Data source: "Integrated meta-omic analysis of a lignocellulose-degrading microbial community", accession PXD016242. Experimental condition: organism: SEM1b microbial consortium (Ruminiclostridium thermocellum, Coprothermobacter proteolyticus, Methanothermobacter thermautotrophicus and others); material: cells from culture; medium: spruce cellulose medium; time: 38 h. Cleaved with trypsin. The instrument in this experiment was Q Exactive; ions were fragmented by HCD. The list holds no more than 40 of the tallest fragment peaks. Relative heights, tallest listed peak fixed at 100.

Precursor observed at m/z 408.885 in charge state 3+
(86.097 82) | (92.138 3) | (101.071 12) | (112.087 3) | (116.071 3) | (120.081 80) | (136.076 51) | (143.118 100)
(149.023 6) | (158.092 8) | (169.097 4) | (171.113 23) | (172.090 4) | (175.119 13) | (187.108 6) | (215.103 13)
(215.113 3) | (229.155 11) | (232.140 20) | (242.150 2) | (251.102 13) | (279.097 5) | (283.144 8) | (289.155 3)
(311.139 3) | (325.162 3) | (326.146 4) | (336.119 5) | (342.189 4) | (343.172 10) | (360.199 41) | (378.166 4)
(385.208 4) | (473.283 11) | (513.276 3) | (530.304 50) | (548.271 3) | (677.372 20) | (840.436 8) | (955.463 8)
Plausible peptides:
1. GIVDYFGLQGR, probability 99%
Modifications: none; Molecular formula: C56H85N15O16; Intensity explained: 94%; Bond coverage: 9 of 10; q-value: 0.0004; Species: Coprothermobacter proteolyticus; Precursor neutral mass: 1223.633 Da; Stretches of unproven order: G1-I2
Explained peaks:
mz,ion
86.097,immonium L/I
101.071,immonium Q
112.087,immonium R-NH3
120.081,immonium F
136.076,immonium Y
143.118,a2
158.092,y1-NH3
171.113,b2
172.090,y3-NH3²⁺
175.119,y1
187.108,int(VD-CO)
215.103,int(VD)
215.113,y2-NH3
232.140,y2
242.150,int(LQ)
251.102,int(DY-CO)
279.097,int(DY)
283.144,int(YF-CO)
311.139,int(YF)
342.189,y3-H2O
343.172,y3-NH3
360.199,y3
378.166,int(VDY)
385.208,b4
473.283,y4
513.276,y5-NH3
530.304,y5
548.271,b5
677.372,y6
840.436,y7
955.463,y8